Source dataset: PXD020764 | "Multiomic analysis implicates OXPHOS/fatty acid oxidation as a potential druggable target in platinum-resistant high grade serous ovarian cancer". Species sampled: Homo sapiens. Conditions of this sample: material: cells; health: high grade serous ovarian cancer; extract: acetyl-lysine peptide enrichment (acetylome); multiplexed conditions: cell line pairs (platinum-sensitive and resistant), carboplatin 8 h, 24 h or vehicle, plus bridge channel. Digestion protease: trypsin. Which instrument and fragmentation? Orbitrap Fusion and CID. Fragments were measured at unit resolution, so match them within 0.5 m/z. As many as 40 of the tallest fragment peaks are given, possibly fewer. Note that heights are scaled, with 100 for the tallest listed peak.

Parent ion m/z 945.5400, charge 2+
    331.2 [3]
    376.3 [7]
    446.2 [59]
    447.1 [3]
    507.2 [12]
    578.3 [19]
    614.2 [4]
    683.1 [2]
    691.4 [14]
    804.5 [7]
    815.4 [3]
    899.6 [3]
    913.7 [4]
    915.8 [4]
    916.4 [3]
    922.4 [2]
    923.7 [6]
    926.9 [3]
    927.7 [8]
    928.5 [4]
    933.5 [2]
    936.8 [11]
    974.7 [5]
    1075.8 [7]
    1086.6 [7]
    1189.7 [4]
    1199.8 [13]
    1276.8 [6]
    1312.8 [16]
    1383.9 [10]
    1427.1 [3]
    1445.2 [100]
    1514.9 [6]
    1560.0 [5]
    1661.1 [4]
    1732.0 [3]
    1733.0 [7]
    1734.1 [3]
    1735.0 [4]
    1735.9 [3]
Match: [TMT6plex]-TDPASNTK[Acetyl]LIAMK[TMT6plex]
ID confidence: high, 99%
Other possibilities: none found
Chemical formula: C77[13C]8H146N18[15N]2O25S
Calculated monoisotopic mass: 1889.0698 Da
Explained intensity: 85%
Cleavages seen: 11 of 12
Neutral mass: 1889.065 Da
Annotation:
331.2  b(1)
376.3  y(1)
446.2  b(2)
447.1  b(2) isotope
507.2  y(2)
578.3  y(3)
614.2  b(4)
691.4  y(4)
804.5  y(5)
815.4  b(6)
899.6  b(7)-NH3
916.4  b(7)
936.8  prec-H2O²⁺
974.7  y(6)
1075.8  y(7)
1086.6  b(8)
1189.7  y(8)
1199.8  b(9)
1276.8  y(9)
1312.8  b(10)
1383.9  b(11)
1427.1  y(11)-H2O
1445.2  y(11)
1514.9  b(12)
1560.0  y(12)